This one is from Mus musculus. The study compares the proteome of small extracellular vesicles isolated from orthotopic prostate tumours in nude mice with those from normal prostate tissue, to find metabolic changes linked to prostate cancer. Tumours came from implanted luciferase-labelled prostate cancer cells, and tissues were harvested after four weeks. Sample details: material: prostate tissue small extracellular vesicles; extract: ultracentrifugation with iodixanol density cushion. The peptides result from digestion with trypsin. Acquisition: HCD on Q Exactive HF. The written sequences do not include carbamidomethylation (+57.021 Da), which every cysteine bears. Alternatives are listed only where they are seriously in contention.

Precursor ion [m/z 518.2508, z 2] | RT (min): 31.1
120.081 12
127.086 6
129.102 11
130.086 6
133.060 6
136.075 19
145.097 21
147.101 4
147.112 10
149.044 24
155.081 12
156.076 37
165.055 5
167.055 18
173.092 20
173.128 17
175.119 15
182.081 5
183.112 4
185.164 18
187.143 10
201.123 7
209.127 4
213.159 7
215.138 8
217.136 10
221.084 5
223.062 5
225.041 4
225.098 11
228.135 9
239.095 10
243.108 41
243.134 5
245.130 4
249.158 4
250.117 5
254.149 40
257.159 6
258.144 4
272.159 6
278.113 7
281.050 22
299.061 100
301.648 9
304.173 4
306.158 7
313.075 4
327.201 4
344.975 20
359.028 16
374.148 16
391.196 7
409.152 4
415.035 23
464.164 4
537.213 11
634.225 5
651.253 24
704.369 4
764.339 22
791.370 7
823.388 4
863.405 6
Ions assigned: 136.075 (imm. Y), 145.097 (a2), 155.081 (b2-H2O), 156.076 (y1), 173.092 (b2), 225.098 (y2-H2O), 243.108 (y2), 254.149 (b3-H2O), 272.159 (b3), 327.201 (internal VLN), 374.148 (y3), 391.196 (internal LNY), 409.152 (internal NYM), 537.213 (y4), 634.225 (y5-NH3), 651.253 (y5), 764.339 (y6), 863.405 (y7)
Peptide call: ATVLNYMSH - 99%
Mods: none
Calculated monoisotopic mass: 1034.4855 Da
Error: +1.5 ppm
Share of listed intensity explained: 38%
Backbone bonds with an ion: 7 of 8
Source protein: Pregnancy zone protein (Pzp, Q61838)
Protein's organism: Mus musculus
Order not fixed by the main ion series: A1-T2